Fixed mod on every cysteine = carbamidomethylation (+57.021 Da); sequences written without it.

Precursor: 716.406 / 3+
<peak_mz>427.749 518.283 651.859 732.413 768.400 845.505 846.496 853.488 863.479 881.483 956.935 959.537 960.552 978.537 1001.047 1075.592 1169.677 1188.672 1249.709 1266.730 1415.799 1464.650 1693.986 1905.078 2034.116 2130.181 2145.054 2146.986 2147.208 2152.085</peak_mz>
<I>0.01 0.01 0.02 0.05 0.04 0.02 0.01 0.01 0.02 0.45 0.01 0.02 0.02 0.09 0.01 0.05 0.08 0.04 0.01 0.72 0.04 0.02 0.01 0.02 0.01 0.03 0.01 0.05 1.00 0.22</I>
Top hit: IEGRPGASLPPLNLK(hib)ELEK (prob. 0.90)
Calculated mass: 2146.1998 Da | Matched intensity: 87% | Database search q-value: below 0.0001 | Neutral mass: 2146.196 Da
Annotation: 518.283: y4, 651.859: b13^2, 732.413: y5, 768.400: b8, 845.505: y6, 853.488: a9, 863.479: b9-H2O, 881.483: b9, 959.537: y7, 978.537: b10, 1001.047: b18^2, 1075.592: b11, 1169.677: y9, 1188.672: b12, 1249.709: y10-NH3, 1266.730: y10, 1415.799: b14, 1905.078: y17, 2034.116: y18, 2147.208: prec

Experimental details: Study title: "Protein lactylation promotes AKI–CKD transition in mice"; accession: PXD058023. The specimen is from Mus musculus. Sample details: material: kidney. For digestion, trypsin was used. The instrument in this experiment was timsTOF Pro. Charge deconvolution was applied to those fragments whose charge was readable.